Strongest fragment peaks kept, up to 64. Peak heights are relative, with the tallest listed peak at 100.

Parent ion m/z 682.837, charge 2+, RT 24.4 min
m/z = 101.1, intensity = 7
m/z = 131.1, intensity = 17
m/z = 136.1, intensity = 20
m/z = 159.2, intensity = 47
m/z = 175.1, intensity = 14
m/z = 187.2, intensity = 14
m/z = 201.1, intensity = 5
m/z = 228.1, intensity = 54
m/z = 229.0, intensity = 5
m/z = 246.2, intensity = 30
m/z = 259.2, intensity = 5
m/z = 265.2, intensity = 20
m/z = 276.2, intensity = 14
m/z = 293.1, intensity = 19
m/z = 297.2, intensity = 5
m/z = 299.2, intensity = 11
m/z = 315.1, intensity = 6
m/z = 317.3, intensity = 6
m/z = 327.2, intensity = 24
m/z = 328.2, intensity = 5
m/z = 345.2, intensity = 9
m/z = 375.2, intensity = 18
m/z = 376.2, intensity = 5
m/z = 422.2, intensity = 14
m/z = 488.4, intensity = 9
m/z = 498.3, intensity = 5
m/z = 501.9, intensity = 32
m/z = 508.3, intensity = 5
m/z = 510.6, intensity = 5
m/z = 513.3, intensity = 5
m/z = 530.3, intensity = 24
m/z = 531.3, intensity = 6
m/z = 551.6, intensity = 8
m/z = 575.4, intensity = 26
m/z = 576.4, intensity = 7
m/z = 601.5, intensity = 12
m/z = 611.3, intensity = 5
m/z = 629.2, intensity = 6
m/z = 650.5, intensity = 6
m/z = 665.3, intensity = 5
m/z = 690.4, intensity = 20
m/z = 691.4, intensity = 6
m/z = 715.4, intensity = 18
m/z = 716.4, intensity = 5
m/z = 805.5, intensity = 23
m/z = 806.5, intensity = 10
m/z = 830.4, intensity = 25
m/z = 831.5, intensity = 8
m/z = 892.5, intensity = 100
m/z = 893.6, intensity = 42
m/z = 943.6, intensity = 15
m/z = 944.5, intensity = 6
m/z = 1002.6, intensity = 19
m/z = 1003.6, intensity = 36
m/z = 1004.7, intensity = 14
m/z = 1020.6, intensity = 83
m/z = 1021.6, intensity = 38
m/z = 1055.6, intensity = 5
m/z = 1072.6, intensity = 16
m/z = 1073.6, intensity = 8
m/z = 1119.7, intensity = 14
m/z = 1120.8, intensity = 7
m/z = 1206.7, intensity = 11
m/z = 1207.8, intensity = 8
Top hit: SASVQSDDSIVTR
How sure: 0.99
Other possibilities: -
Monoisotopic mass: 1363.6579 Da
Share of listed intensity explained: 72%
Bonds covered: 11 of 12
Organism: Toxoplasma gondii
Observed mass: 1363.659 Da
Residues whose order the peaks leave open: S1-A2
Annotation:
m/z = 101.1, intensity = 7, annotation = ?
m/z = 131.1, intensity = 17, annotation = a2
m/z = 136.1, intensity = 20, annotation = ?
m/z = 159.2, intensity = 47, annotation = b2
m/z = 175.1, intensity = 14, annotation = y1
m/z = 187.2, intensity = 14, annotation = ?
m/z = 201.1, intensity = 5, annotation = ?
m/z = 228.1, intensity = 54, annotation = b3-H2O
m/z = 229.0, intensity = 5, annotation = ?
m/z = 246.2, intensity = 30, annotation = b3
m/z = 259.2, intensity = 5, annotation = y2-NH3
m/z = 265.2, intensity = 20, annotation = ?
m/z = 276.2, intensity = 14, annotation = y2
m/z = 293.1, intensity = 19, annotation = ?
m/z = 297.2, intensity = 5, annotation = ?
m/z = 299.2, intensity = 11, annotation = ?
m/z = 315.1, intensity = 6, annotation = ?
m/z = 317.3, intensity = 6, annotation = a4
m/z = 327.2, intensity = 24, annotation = b4-H2O
m/z = 328.2, intensity = 5, annotation = ?
m/z = 345.2, intensity = 9, annotation = b4
m/z = 375.2, intensity = 18, annotation = y3
m/z = 376.2, intensity = 5, annotation = y3 iso1
m/z = 422.2, intensity = 14, annotation = ?
m/z = 488.4, intensity = 9, annotation = y4
m/z = 498.3, intensity = 5, annotation = ?
m/z = 501.9, intensity = 32, annotation = y9-H2O^2
m/z = 508.3, intensity = 5, annotation = ?
m/z = 510.6, intensity = 5, annotation = ?
m/z = 513.3, intensity = 5, annotation = ?
m/z = 530.3, intensity = 24, annotation = ?
m/z = 531.3, intensity = 6, annotation = ?
m/z = 551.6, intensity = 8, annotation = ?
m/z = 575.4, intensity = 26, annotation = y5
m/z = 576.4, intensity = 7, annotation = y5 iso1
m/z = 601.5, intensity = 12, annotation = ?
m/z = 611.3, intensity = 5, annotation = ?
m/z = 629.2, intensity = 6, annotation = ?
m/z = 650.5, intensity = 6, annotation = ?
m/z = 665.3, intensity = 5, annotation = ?
m/z = 690.4, intensity = 20, annotation = y6
m/z = 691.4, intensity = 6, annotation = y6 iso1
m/z = 715.4, intensity = 18, annotation = ?
m/z = 716.4, intensity = 5, annotation = ?
m/z = 805.5, intensity = 23, annotation = y7
m/z = 806.5, intensity = 10, annotation = y7 iso1
m/z = 830.4, intensity = 25, annotation = ?
m/z = 831.5, intensity = 8, annotation = ?
m/z = 892.5, intensity = 100, annotation = y8
m/z = 893.6, intensity = 42, annotation = y8 iso1
m/z = 943.6, intensity = 15, annotation = ?
m/z = 944.5, intensity = 6, annotation = ?
m/z = 1002.6, intensity = 19, annotation = y9-H2O
m/z = 1003.6, intensity = 36, annotation = y9-NH3
m/z = 1004.7, intensity = 14, annotation = y9-NH3 iso1
m/z = 1020.6, intensity = 83, annotation = y9
m/z = 1021.6, intensity = 38, annotation = y9 iso1
m/z = 1055.6, intensity = 5, annotation = ?
m/z = 1072.6, intensity = 16, annotation = b11-NH3
m/z = 1073.6, intensity = 8, annotation = b11-NH3 iso1
m/z = 1119.7, intensity = 14, annotation = y10
m/z = 1120.8, intensity = 7, annotation = y10 iso1
m/z = 1206.7, intensity = 11, annotation = y11
m/z = 1207.8, intensity = 8, annotation = y11 iso1

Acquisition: The sample was taken from Toxoplasma gondii. Cleaved with trypsin. Data acquired on Orbitrap Eclipse. Fragments were measured at unit resolution, so match them within 0.5 m/z.